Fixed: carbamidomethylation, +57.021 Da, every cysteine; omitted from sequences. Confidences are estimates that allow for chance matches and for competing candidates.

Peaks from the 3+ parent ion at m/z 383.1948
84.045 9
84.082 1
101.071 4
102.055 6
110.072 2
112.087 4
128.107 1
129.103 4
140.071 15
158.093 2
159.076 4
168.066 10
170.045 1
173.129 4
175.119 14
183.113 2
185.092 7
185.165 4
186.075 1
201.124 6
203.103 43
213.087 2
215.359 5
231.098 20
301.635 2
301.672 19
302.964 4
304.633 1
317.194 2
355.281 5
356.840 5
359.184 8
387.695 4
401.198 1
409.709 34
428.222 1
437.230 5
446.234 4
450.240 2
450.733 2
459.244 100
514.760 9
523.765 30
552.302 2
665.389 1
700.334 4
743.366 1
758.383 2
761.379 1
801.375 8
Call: TEVTDREAAR [very high, 99%]
Modifications: none
Molecular formula: C45H78N16O19
Explained intensity: 76%
Bond coverage: 8 of 9
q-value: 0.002
Protein: Circadian input-output histidine kinase CikA (FRAAL6455, Q0RBV2)
Position in protein: 44-53
Measured neutral mass: 1146.563 Da
Cleavage: one end was not made by the enzyme
Stretches of unproven order: none
Matched peaks:
mz,ion
84.045,Imm-E-H2O
102.055,Imm-E
112.087,Imm-R-NH3
158.093,y1-NH3
173.129,VT-CO internal
175.119,y1
183.113,VT-H2O internal
201.124,VT internal
203.103,a2
213.087,b2-H2O
231.098,b2
301.672,y5++
317.194,y3
359.184,y6++
401.198,y7-NH3++
409.709,y7++
428.222,y4-H2O
446.234,y4
450.240,y8-H2O++
450.733,y8-NH3++
459.244,y8++
514.760,y9-H2O++
523.765,y9++
700.334,y6-NH3

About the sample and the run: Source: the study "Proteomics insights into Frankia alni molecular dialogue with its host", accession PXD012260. Sample source (organism): Frankia alni ACN14a. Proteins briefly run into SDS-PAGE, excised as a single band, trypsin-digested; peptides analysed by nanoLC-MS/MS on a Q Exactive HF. Sample conditions: strain: ACN14a. The proteins underwent trypsin digestion.